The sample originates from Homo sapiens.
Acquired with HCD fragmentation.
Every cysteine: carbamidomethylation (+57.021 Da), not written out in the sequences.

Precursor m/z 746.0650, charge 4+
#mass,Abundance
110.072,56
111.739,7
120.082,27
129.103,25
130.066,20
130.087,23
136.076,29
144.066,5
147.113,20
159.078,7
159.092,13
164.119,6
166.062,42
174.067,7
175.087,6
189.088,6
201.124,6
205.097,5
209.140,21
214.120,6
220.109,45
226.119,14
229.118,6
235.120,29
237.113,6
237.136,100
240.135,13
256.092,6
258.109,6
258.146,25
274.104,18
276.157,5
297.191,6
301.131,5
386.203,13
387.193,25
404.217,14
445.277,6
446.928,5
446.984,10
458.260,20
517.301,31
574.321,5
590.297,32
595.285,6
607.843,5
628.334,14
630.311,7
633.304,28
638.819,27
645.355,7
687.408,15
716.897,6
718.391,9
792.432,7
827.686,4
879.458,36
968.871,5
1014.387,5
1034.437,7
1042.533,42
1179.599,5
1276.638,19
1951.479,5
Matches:
- HWDCDLDTGDSGCWPHYSFQLQEK (strong)
PTMs: only the fixed ones
Formula: C130H177N35O43S2
Monoisotopic mass: 2980.2181 Da
Bond coverage: 10 of 23
Protein: P2X purinoceptor 6 (P2RX6, O15547)
Residues: 269-292
Species: Homo sapiens
Precursor neutral mass: 2980.231 Da
Residues the ladder does not order: H1-W14
Ions assigned: 110.07: immonium H; 120.08: immonium F; 129.10: y1-H2O; 130.07: y2-NH3²⁺; 130.09: y1-NH3; 136.08: immonium Y; 147.11: y1; 159.08: internal-TG; 159.09: immonium W; 201.12: internal-DL-CO; 229.12: internal-DL; 235.12: internal-PH; 256.09: internal-DTG-H2O; 258.11: internal-QE; 258.15: y2-H2O; 274.10: internal-DTG; 276.16: y2; 301.13: internal-HY; 386.20: y3-H2O; 387.19: y3-NH3; 404.22: y3; 517.30: y4; 590.30: y9²⁺; 628.33: y5-NH3; 630.31: y10-NH3²⁺; 638.82: y10²⁺; 645.36: y5; 792.43: y6; 879.46: y7; 1042.53: y8; 1179.60: y9; 1276.64: y10